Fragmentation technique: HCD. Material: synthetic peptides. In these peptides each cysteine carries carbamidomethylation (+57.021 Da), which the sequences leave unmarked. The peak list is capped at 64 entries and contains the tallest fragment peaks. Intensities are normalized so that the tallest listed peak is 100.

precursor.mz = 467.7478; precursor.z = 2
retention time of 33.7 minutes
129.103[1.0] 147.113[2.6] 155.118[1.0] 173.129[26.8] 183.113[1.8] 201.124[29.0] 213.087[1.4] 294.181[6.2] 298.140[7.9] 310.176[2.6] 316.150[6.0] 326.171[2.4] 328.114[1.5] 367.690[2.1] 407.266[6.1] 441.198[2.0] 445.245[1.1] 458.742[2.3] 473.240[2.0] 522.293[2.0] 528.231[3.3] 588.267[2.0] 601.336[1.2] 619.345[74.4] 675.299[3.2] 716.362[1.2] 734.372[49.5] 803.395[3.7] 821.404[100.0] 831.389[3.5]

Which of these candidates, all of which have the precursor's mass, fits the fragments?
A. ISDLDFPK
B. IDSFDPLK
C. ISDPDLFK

C, ISDPDLFK. Totals of matched b and y ions: 8 for A, 6 for B and 12 for C.

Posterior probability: 0.99
Assigned peaks: y1-H2O 129.103 | y1 147.113 | a2 173.129 | b2-H2O 183.113 | b2 201.124 | DP internal 213.087 | y2 294.181 | b3-H2O 298.140 | y5^2+ 310.176 | b3 316.150 | PDL internal 326.171 | DPD internal 328.114 | y6^2+ 367.690 | y3 407.266 | DPDL internal 441.198 | p-H2O^2+ 458.742 | PDLF internal 473.240 | y4 522.293 | b5 528.231 | y5-H2O 601.336 | y5 619.345 | y6-H2O 716.362 | y6 734.372 | y7-H2O 803.395 | y7 821.404